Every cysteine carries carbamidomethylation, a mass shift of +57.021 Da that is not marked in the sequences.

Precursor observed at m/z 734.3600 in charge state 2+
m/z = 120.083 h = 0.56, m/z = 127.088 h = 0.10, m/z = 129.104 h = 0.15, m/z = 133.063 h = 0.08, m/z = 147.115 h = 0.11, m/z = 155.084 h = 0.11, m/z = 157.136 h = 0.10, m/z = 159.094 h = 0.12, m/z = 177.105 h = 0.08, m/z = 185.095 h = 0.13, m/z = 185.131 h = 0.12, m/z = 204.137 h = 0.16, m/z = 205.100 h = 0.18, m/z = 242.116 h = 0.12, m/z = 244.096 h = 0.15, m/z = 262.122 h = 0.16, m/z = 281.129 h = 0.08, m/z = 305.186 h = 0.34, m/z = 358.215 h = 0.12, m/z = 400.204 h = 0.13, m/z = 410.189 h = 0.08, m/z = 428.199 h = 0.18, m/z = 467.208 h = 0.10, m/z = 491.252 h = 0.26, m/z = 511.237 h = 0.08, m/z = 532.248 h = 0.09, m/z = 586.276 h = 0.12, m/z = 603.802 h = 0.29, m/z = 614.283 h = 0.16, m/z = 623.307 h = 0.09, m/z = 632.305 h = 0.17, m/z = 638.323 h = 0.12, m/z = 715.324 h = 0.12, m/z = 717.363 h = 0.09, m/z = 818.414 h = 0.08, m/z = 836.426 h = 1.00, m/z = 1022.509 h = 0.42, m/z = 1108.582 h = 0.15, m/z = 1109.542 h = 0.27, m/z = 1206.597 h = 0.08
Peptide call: FGGPSWTPFGETGK
Reliability: near certain, 99%
Next best: n/a
Formula: C69H94N16O20 | Calculated mass: 1466.6830 Da | Mass error: +15.3 ppm | Explained intensity: 79% | Bonds covered: 10 of 13 | Protein's organism: Carnobacterium divergens | Measured neutral mass: 1466.705 Da | Order not fixed by the main ion series: F1-G2, T7-P8, G10-E11
Annotation:
m/z = 120.083 h = 0.56 ion = F immonium, m/z = 127.088 h = 0.10 ion = GP-CO internal, m/z = 129.104 h = 0.15 ion = y1-H2O, m/z = 133.063 h = 0.08 ion = unassigned, m/z = 147.115 h = 0.11 ion = y1, m/z = 155.084 h = 0.11 ion = GP internal, m/z = 157.136 h = 0.10 ion = unassigned, m/z = 159.094 h = 0.12 ion = W immonium, m/z = 177.105 h = 0.08 ion = a2, m/z = 185.095 h = 0.13 ion = PS internal, m/z = 185.131 h = 0.12 ion = unassigned, m/z = 204.137 h = 0.16 ion = y2, m/z = 205.100 h = 0.18 ion = b2, m/z = 242.116 h = 0.12 ion = GPS internal, m/z = 244.096 h = 0.15 ion = unassigned, m/z = 262.122 h = 0.16 ion = b3, m/z = 281.129 h = 0.08 ion = unassigned, m/z = 305.186 h = 0.34 ion = y3, m/z = 358.215 h = 0.12 ion = unassigned, m/z = 400.204 h = 0.13 ion = unassigned, m/z = 410.189 h = 0.08 ion = unassigned, m/z = 428.199 h = 0.18 ion = b5-H2O, m/z = 467.208 h = 0.10 ion = unassigned, m/z = 491.252 h = 0.26 ion = y5, m/z = 511.237 h = 0.08 ion = unassigned, m/z = 532.248 h = 0.09 ion = PFGET internal, m/z = 586.276 h = 0.12 ion = unassigned, m/z = 603.802 h = 0.29 ion = y11²⁺, m/z = 614.283 h = 0.16 ion = b6-H2O, m/z = 623.307 h = 0.09 ion = y12-H2O²⁺, m/z = 632.305 h = 0.17 ion = unassigned, m/z = 638.323 h = 0.12 ion = y6, m/z = 715.324 h = 0.12 ion = b7-H2O, m/z = 717.363 h = 0.09 ion = y7-H2O, m/z = 818.414 h = 0.08 ion = y8-H2O, m/z = 836.426 h = 1.00 ion = y8, m/z = 1022.509 h = 0.42 ion = y9, m/z = 1108.582 h = 0.15 ion = unassigned, m/z = 1109.542 h = 0.27 ion = y10, m/z = 1206.597 h = 0.08 ion = y11

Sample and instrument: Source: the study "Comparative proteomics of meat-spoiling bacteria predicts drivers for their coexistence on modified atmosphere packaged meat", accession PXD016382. Experimental condition: material: bacterial cells; medium: meat simulation medium; time: exponential growth phase. The digestion used trypsin. Spectra were recorded on Q Exactive HF-X using HCD fragmentation.